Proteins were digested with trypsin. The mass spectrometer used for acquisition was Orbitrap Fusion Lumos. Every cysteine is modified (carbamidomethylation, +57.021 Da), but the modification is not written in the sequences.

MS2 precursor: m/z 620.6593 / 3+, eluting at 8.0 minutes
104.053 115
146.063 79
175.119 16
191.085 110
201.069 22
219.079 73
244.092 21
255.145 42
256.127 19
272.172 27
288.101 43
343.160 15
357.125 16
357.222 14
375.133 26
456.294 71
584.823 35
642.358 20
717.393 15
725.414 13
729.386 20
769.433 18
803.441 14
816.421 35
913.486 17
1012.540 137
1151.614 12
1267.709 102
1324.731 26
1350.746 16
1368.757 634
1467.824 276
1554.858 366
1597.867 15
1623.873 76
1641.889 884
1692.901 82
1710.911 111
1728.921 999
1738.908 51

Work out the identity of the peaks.
y1 +R 175.119 | y2 +P 272.172 | y4 +AL 456.294 | y6 +GE 642.358 | y7 +S 729.386 | y8 +S 816.421 | y10 +PV 1012.540 | y11^2 +R 584.823 | y12 +V 1267.709 | y13 +T 1368.757 | y14 +V 1467.824 | y15 +S 1554.858 | y16 +S 1641.889 | y17 +S 1728.921 | b2 +MS 219.079 | y2-NH3 255.145 | y11-NH3 1151.614 | y13-H2O 1350.746 | y14-H2O^2 725.414 | y16-H2O 1623.873 | y17-H2O 1710.911 | b2-H2O 201.069 | b3-H2O 288.101 | b4-H2O 375.133 | a2 191.085 | int(TVR) 357.222 | imm M 104.053

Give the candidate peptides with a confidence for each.
- MSSSVTVRPVSSGEALPR, near certain, 99%

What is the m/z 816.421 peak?
Peak at m/z 816.421, assigned y8: the last 8 residues (SSGEALPR), charge 1+.

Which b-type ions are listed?
b2.